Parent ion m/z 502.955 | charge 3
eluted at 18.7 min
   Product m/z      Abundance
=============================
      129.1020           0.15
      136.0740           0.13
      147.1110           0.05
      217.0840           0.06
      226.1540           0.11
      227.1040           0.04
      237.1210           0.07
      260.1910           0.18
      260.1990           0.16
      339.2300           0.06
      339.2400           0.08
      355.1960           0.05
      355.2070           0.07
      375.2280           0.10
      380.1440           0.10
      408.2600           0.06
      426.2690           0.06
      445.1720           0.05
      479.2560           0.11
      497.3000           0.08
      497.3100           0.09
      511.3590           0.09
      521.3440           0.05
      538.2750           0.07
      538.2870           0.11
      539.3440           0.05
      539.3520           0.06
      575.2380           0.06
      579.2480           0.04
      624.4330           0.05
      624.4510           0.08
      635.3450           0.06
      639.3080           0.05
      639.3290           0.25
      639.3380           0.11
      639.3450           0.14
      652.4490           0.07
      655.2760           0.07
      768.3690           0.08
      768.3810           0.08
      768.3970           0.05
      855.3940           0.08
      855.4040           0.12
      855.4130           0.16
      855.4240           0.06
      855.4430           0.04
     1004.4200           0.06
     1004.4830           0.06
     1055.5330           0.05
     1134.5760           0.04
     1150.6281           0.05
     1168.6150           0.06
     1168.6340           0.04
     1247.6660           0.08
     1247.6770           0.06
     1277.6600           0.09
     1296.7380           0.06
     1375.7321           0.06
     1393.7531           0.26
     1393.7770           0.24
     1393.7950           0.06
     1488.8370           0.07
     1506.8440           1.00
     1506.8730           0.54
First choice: LPKLSISETYDLK
Confidence in the match: 99%
Calculated monoisotopic mass: 1505.8341 Da; Bond coverage: 12 of 12; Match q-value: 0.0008; Protein match: Alpha-1-antiproteinase (SERPINA1, P34955); Protein positions: 310-322; Protein's organism: Bos taurus; Measured neutral mass: 1505.843 Da
Fragment ions: [(129.1020, "y1-H2O"), (136.0740, "Y immonium"), (147.1110, "y1"), (260.1990, "y2"), (339.2400, "b3"), (375.2280, "y3"), (380.1440, "int(TYD)"), (426.2690, "int(PKLS)"), (511.3590, "a5"), (521.3440, "b5-H2O"), (538.2870, "y4"), (539.3520, "b5"), (624.4510, "a6"), (639.3380, "y5"), (652.4490, "b6"), (768.3810, "y6"), (855.4130, "y7"), (1055.5330, "y9"), (1150.6281, "y10-H2O"), (1168.6150, "y10"), (1247.6660, "b11"), (1296.7380, "y11"), (1375.7321, "y12-H2O"), (1393.7531, "y12"), (1506.8440, "precursor")]

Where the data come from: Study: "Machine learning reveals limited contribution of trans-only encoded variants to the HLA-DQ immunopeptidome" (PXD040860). The sample derives from Homo sapiens. The sample: run type: fraction series; strain: IHW09061; material: HLA-homozygous B lymphoblastoid cells; medium: RPMI with 15% fetal bovine serum and sodium pyruvate; extract: HLA-DQ-bound peptides (SPVL3 antibody affinity eluate); fraction: RP-HPLC fraction 21. Peptides analyzed as is, no protease digest. MS/MS acquired on TripleTOF 5600.